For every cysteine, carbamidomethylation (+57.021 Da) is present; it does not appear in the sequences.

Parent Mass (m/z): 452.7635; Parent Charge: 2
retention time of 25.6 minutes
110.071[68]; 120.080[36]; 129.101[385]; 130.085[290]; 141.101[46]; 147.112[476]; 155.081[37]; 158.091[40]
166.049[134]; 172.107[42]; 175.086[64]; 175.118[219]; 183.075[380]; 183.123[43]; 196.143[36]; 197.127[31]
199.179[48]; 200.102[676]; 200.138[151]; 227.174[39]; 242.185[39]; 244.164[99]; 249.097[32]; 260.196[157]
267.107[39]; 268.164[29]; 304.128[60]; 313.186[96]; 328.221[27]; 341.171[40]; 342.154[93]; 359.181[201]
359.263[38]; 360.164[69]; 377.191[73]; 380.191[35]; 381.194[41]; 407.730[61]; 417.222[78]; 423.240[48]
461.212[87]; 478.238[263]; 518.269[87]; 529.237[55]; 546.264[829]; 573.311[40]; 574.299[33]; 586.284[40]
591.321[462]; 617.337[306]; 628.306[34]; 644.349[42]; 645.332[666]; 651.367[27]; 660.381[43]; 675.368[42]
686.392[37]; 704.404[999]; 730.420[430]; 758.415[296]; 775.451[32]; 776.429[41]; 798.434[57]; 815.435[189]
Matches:
1) [Delta:H(2)C(2)]-RAYEVLK - 85%
2) something else - 15%
Mods: an acetaldehyde adduct on the N-terminus
Calculated mass: 903.5178 Da
Precursor mass error: -5.9 ppm
Explained intensity: 44%
Cleavages seen: 6 of 6
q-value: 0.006
Measured neutral mass: 903.512 Da
Stretches of unproven order: none
Identified fragments: {"147.112": "y(1)", "260.196": "y(2)", "359.263": "y(3)", "651.367": "y(5)", "183.123": "b(1)", "417.222": "b(3)", "546.264": "b(4)", "645.332": "b(5)", "758.415": "b(6)", "129.101": "y(1)-H2O", "130.085": "y(1)-NH3", "242.185": "y(2)-H2O", "529.237": "b(4)-NH3", "628.306": "b(5)-NH3", "518.269": "a(4)", "617.337": "a(5)", "730.420": "a(6)"}

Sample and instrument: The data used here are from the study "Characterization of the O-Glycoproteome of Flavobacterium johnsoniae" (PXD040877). Sample species: Flavobacterium johnsoniae UW101. Conditions of this sample: strain: UW101; material: soluble fraction; extract: SDS-PAGE gel bands, trypsin digest. The protease used was trypsin. The instrument used was Orbitrap Fusion Lumos.